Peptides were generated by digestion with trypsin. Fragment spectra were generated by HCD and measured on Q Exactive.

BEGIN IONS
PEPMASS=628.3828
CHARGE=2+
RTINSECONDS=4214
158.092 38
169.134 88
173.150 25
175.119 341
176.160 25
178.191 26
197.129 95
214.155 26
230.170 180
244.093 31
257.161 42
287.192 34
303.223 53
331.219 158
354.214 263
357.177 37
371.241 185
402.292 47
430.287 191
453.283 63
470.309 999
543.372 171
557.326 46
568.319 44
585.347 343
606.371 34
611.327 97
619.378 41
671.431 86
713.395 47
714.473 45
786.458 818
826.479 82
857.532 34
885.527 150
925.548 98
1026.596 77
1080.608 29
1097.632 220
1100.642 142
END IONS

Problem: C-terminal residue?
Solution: The residue is arginine (R).

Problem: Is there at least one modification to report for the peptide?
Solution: Yes, specifically a TMT 6/10/11-plex tag on the N-terminus.

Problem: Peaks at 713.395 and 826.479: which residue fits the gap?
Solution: gap=113.084; residue=leucine or isoleucine (L/I); residue mass=113.084

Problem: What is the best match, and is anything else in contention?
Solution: (tmt)-TVLQDVPVR
Probability correct: 99%

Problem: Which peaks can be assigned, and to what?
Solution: 175.119 y1, 371.241 y3, 470.309 y4, 713.395 y6, 826.479 y7, 925.548 y8, 331.219 b1, 430.287 b2, 543.372 b3, 671.431 b4, 786.458 b5, 885.527 b6, 158.092 y1-NH3, 257.161 y2-NH3, 354.214 y3-NH3, 453.283 y4-NH3, 303.223 a1, 402.292 a2, 857.532 a6, 619.378 precursor-H2O(2+), 169.134 internal-VP-CO, 197.129 internal-VP, 244.093 internal-QD, 357.177 internal-LQD, 230.170 intact tag

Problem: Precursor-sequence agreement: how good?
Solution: By calculation the m/z is 628.3822, which means an error of +0.9 ppm.

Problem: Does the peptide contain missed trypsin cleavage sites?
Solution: There are none.

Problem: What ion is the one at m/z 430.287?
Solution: The peak at m/z 430.287 is assigned to b2, which represents the first 2 residues (TV), charge 1+.

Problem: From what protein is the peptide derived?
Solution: Alpha-2-macroglobulin (A2M, P01023), residues 1432 to 1440.